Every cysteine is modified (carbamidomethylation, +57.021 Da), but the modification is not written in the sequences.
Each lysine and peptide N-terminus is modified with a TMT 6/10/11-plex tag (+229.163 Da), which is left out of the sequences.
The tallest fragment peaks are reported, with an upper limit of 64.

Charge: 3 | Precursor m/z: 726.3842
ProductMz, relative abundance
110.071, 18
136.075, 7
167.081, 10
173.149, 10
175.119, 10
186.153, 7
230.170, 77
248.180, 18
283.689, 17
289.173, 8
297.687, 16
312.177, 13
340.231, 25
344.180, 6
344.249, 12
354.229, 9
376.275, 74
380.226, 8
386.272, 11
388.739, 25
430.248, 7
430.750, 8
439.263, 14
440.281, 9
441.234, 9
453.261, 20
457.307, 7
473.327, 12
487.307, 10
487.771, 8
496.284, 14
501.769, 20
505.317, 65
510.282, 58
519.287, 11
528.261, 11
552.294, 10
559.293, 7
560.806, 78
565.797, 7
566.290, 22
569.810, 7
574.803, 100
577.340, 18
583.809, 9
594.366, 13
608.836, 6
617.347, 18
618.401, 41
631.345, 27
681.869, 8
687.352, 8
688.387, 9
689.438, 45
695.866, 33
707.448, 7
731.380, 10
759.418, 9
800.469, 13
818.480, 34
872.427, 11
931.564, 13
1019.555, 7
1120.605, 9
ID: RAHLS[Phospho]ENELEALEK
P(correct): 99%
Theoretical neutral mass: 2176.1295 Da
Matched intensity: 62%
Bond coverage: 10 of 13
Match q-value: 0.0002
Species: Homo sapiens
Residues the ladder does not order: S5-E8
Fragment annotation: immonium H = 110.071; tag ion = 230.170; b3-NH3++ = 289.173; b3++ = 297.687; b4++ = 354.229; y1+ = 376.275; b1+ = 386.272; b5-H3PO4++ = 388.739; b2-NH3+ = 440.281; b6-H3PO4++ = 453.261; b2+ = 457.307; y2-H2O+ = 487.307; y2+ = 505.317; b7-H3PO4++ = 510.282; b8-H3PO4++ = 574.803; b3-NH3+ = 577.340; b3+ = 594.366; y3+ = 618.401; b9-H3PO4++ = 631.345; y4+ = 689.438; b10-H3PO4++ = 695.866; b4+ = 707.448; b11-H3PO4++ = 731.380; y5-H2O+ = 800.469; y5+ = 818.480; y6+ = 931.564; b7-H3PO4+ = 1019.555

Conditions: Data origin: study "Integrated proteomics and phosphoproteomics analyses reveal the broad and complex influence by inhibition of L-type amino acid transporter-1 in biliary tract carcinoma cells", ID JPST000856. Species of origin: Homo sapiens. Recorded for this sample: strain: HuCCT1; material: biliary tract cancer cells; extract: IMAC phosphopeptide enrichment. Digestion: trypsin. The data come from Q Exactive.